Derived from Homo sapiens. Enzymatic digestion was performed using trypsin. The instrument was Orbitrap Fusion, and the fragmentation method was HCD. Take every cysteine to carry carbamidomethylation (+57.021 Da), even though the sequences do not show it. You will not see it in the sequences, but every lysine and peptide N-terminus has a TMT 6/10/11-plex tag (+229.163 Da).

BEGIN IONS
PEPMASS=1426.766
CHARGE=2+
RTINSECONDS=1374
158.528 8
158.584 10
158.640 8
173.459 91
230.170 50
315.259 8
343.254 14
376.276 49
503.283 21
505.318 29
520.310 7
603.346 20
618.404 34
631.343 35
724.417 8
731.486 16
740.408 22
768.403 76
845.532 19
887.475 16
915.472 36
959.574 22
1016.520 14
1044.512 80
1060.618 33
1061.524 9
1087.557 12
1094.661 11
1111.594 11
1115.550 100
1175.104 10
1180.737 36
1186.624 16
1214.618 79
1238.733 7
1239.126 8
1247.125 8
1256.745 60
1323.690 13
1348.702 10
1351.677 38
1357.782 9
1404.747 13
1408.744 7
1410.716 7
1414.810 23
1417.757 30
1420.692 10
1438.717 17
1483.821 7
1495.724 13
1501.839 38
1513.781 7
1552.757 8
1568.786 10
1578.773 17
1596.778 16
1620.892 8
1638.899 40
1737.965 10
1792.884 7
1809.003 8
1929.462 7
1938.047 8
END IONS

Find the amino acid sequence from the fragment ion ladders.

For the precursor at m/z 1426.766 in charge state 2+, the neutral mass is 2851.517 Da.

Reading the y ions from the C-terminus, with water plus a proton (19.018) as the start:
y1 376.276: +357.258 = K(+229.16)
y2 505.318: +129.042 = E
y3 618.404: +113.086 = L/I
y4 731.486: +113.082 = L/I
y5 845.532: +114.046 = N
y6 959.574: +114.042 = N
y7 1060.618: +101.044 = T
y9 1256.745: +196.127 = possibly P + V
y10 1357.782: +101.037 = T
y11 1414.810: +57.028 = G
y12 1501.839: +87.029 = S
y13 1638.899: +137.060 = H
y14 1737.965: +99.066 = V
y15 1809.003: +71.038 = A
y16 1938.047: +129.044 = E
Last y ion to MH+: 914.48 = an unassigned stretch

In the b series, reading runs from the N-terminus and begins at a proton (1.007):
b1 343.254: +342.247 = L/I with the terminal +229.16
b2 503.283: +160.029 = C(+57.02)
b3 631.343: +128.060 = Q
b4 768.403: +137.060 = H
b5 915.472: +147.069 = F
b6 1044.512: +129.040 = E
b7 1115.550: +71.038 = A
b8 1214.618: +99.068 = V
b9 1351.677: +137.059 = H
b10 1438.717: +87.040 = S
b11 1495.724: +57.007 = G
b12 1596.778: +101.054 = T
b14 1792.884: +196.106 = possibly P + V

Sequence with mass gaps: LCQHFEAVHSGT{196.106}TNNLLEK. L stands for leucine or isoleucine, which have the same mass.

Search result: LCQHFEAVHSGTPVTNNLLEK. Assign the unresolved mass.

196.106 Da is PV, whose residues add up to 196.121.
Calculated mass 2851.506 Da; observed 2851.517 Da.

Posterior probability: 99%
Matched peaks:
y1 +K	376.276
y2 +E	505.318
y3 +L	618.404
y4 +L	731.486
y5 +N	845.532
y6 +N	959.574
y7 +T	1060.618
y9 +PV	1256.745
y10 +T	1357.782
y11 +G	1414.810
y12 +S	1501.839
y13 +H	1638.899
y14 +V	1737.965
y15 +A	1809.003
y16 +E	1938.047
y18++ +HF	1111.594
b1 +L	343.254
b2 +C	503.283
b3 +Q	631.343
b4 +H	768.403
b5 +F	915.472
b6 +E	1044.512
b7 +A	1115.550
b8 +V	1214.618
b9 +H	1351.677
b10 +S	1438.717
b11 +G	1495.724
b12 +T	1596.778
b14 +PV	1792.884
b17++ +TNN	1061.524
b20++ +LLE	1239.126
y9-H2O	1238.733
y12-H2O	1483.821
y13-H2O	1620.892
y20-NH3++	1247.125
b10-H2O	1420.692
b12-H2O	1578.773
a1	315.259
a3	603.346
a4	740.408
a5	887.475
a6	1016.520
a7	1087.557
a8	1186.624
a9	1323.690
a10	1410.716
a12	1568.786
prec-H2O++	1417.757
tag ion	230.170